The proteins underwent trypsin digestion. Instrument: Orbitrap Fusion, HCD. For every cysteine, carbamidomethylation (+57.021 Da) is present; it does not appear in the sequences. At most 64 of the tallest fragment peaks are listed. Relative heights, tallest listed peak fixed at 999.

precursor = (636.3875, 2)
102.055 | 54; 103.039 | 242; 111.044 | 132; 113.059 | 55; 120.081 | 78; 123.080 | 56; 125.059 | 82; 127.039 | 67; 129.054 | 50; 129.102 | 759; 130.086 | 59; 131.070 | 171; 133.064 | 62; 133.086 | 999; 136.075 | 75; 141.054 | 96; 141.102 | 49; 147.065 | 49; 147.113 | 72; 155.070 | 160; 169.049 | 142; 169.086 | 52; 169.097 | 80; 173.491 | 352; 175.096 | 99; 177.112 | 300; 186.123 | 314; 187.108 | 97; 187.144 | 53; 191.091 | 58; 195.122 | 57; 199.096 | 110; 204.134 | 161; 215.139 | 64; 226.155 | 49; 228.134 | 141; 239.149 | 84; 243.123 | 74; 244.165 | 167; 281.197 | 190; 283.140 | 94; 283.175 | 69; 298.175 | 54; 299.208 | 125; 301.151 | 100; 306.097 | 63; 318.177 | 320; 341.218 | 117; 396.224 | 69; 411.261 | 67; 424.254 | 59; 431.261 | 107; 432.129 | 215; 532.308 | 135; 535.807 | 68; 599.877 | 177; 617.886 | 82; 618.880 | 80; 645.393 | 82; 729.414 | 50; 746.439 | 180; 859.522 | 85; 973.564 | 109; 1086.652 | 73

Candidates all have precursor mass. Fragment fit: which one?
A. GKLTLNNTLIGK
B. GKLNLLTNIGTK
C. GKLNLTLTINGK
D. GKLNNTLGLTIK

C

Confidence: very high, 99%
Assignments: y1 147.113, y2 204.134, y3 318.177, y4 431.261, y5 532.308, y6 645.393, y7 746.439, y8 859.522, y9 973.564, y10 1086.652, b2 186.123, b3 299.208, y1-18 129.102, y1-17 130.086, y2-17 187.108, y3-17 301.151, y7-17 729.414, b2-17 169.097, b3-18 281.197, b4-17 396.224, int(LNL) 341.218